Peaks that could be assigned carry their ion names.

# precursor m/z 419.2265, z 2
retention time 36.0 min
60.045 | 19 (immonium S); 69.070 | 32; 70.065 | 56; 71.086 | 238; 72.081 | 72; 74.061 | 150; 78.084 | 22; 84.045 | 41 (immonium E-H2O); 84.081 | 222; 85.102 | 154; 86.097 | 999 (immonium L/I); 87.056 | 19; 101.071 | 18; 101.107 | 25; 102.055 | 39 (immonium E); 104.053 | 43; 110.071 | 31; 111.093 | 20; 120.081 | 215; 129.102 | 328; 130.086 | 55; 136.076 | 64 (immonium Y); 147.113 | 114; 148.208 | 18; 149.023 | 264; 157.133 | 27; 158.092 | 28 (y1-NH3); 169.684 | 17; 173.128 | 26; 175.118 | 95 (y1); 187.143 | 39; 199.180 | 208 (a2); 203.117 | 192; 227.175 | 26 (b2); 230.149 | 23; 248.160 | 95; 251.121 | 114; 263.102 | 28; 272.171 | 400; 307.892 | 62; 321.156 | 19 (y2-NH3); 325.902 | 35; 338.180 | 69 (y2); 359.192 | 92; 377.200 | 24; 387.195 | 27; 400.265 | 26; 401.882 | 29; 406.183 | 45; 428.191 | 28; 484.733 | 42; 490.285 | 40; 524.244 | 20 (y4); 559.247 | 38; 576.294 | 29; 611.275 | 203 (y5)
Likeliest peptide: ILSGEYR
Probability correct: 95%
Modifications: none; Calculated mass: 836.4392 Da; Precursor mass error: -0.9 ppm; Share of listed intensity explained: 34%; Bonds covered: 4 of 6; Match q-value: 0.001; Neutral mass: 836.438 Da

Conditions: The sample was sourced from Bacillus atrophaeus ATCC 9372. Sample conditions: strain: ATCC 9372; material: spores; extract: SDS-PAGE single band, trypsin digest. Enzyme used for proteolysis: trypsin. Instrument: Q Exactive HF.